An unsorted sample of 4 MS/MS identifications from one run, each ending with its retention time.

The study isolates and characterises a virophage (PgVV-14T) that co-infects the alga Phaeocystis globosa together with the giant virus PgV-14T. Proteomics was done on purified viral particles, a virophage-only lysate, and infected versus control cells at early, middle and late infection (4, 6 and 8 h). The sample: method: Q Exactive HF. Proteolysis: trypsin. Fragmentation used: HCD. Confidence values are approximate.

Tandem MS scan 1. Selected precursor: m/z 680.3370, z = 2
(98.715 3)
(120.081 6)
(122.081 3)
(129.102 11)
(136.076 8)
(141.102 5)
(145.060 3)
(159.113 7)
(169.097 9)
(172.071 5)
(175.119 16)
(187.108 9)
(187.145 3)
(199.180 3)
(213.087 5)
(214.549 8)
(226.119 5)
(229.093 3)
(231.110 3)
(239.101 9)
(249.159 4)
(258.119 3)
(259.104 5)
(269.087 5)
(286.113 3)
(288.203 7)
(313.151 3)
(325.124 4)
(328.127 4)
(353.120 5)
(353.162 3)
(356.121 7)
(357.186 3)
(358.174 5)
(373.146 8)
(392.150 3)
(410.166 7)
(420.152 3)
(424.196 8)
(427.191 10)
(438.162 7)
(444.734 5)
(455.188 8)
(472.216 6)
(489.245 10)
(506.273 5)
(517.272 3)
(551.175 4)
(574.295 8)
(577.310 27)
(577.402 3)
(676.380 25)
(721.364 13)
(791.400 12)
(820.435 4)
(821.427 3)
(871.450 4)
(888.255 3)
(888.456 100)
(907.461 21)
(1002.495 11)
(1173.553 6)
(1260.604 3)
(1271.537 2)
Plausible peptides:
* VSGNNPDVAW(+31.99)LR	good
Peak annotations:
175.119: y1
288.203: y2
506.273: y3
577.310: y4
676.380: y5
791.400: y6
888.456: y7
444.734: y7^2+
1002.495: y8
1173.553: y10
1260.604: y11
187.108: b2
358.174: b4
472.216: b5
489.245: y3-NH3
169.097: b2-H2O
226.119: b3-H2O
455.188: b5-NH3
159.113: a2
145.060: internal-SG
172.071: internal-GN
213.087: internal-PD
229.093: internal-NN
259.104: internal-SGN
286.113: internal-GNN
373.146: internal-SGNN
Elution time: 62.3 minutes

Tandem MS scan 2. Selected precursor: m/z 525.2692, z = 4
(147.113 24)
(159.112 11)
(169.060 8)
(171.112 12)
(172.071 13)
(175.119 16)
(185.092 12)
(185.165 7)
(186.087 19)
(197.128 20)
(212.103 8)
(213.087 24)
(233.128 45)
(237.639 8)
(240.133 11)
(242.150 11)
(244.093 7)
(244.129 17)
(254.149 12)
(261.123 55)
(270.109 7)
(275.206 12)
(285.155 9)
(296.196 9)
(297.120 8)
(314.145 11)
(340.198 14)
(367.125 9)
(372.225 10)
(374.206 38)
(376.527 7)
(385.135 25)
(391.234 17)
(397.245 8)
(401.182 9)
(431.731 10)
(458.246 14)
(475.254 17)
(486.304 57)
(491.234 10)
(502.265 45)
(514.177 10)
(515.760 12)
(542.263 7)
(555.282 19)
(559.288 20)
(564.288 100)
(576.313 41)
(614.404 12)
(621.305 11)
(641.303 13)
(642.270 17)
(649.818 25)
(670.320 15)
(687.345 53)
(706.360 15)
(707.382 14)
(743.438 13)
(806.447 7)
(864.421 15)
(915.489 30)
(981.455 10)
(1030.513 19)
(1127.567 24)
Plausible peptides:
* PYLQGQIGNPDGDEKPNKK	firm
Peak annotations:
147.113: y1
275.206: y2
486.304: y4
614.404: y5
743.438: y6
372.225: y6^2+
915.489: y8
458.246: y8^2+
1030.513: y9
515.760: y9^2+
1127.567: y10
564.288: y10^2+
376.527: y10^3+
621.305: y11^2+
649.818: y12^2+
706.360: y13^2+
261.123: b2
374.206: b3
502.265: b4
559.288: b5
687.345: b6
555.282: y10-H2O^2+
641.303: y12-NH3^2+
542.263: b5-NH3
670.320: b6-NH3
233.128: a2
171.112: internal-IG
172.071: internal-GN
185.092: internal-PD-CO
186.087: internal-QG
212.103: internal-NP
213.087: internal-PD
242.150: internal-LQ
270.109: internal-PDG
285.155: internal-IGN
314.145: internal-QGQ
340.198: internal-KPN
385.135: internal-PDGD
514.177: internal-PDGDE
642.270: internal-PDGDEK
Elution time: 34.1 minutes

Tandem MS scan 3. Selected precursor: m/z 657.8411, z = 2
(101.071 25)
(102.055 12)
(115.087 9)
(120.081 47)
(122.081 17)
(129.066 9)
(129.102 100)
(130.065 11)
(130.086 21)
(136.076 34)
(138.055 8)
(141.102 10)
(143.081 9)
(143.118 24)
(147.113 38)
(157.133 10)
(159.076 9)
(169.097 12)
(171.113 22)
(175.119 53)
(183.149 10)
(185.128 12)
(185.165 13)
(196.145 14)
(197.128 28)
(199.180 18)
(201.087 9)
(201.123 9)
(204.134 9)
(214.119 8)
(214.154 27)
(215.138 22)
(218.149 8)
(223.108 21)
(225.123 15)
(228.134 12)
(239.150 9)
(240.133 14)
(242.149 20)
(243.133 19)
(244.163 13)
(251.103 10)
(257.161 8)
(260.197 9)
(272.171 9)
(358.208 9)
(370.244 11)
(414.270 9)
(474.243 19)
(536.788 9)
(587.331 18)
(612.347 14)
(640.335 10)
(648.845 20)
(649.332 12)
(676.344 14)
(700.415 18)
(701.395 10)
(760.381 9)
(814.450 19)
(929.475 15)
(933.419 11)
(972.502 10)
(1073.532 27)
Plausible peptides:
* QLGSN(+0.98)NLLNNAR	good
Peak annotations:
175.119: y1
474.243: y4
587.331: y5
700.415: y6
814.450: y7
929.475: y8
1073.532: y10
242.149: b2
225.123: b2-NH3
101.071: a1
214.154: a2
648.845: parent-H2O^2+
649.332: parent-NH3^2+
Elution time: 54.3 minutes

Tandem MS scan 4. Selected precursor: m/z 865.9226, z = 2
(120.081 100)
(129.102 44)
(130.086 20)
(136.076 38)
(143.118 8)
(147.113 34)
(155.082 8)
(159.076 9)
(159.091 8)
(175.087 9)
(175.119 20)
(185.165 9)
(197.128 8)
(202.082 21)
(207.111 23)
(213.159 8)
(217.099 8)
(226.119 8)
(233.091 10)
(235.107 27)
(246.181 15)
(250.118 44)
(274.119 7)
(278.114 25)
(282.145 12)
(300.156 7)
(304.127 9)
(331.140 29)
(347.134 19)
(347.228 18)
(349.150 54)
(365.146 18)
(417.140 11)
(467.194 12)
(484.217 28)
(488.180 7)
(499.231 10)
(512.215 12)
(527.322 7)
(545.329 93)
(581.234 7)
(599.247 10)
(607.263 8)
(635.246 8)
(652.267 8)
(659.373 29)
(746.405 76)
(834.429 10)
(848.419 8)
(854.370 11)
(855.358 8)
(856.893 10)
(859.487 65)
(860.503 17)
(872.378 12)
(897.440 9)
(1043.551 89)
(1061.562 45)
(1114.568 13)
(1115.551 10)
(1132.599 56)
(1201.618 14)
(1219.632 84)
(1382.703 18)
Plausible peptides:
* FSNYSAW(+15.99)LSNPTTVK	good
Peak annotations:
147.113: y1
246.181: y2
347.228: y3
545.329: y5
659.373: y6
746.405: y7
859.487: y8
1061.562: y9
1132.599: y10
1219.632: y11
1382.703: y12
235.107: b2
349.150: b3
512.215: b4
599.247: b5
129.102: y1-H2O
130.086: y1-NH3
527.322: y5-H2O
1043.551: y9-H2O
1201.618: y11-H2O
217.099: b2-H2O
331.140: b3-H2O
581.234: b5-H2O
652.267: b6-H2O
207.111: a2
484.217: a4
159.076: internal-SA
202.082: internal-SN
250.118: internal-NY-CO
274.119: internal-AW(+15.99)
278.114: internal-NY
282.145: internal-PTT-H2O
300.156: internal-PTT
347.134: internal-SNY-H2O
365.146: internal-SNY
120.081: F immonium
136.076: Y immonium
159.091: W immonium
Elution time: 74.3 minutes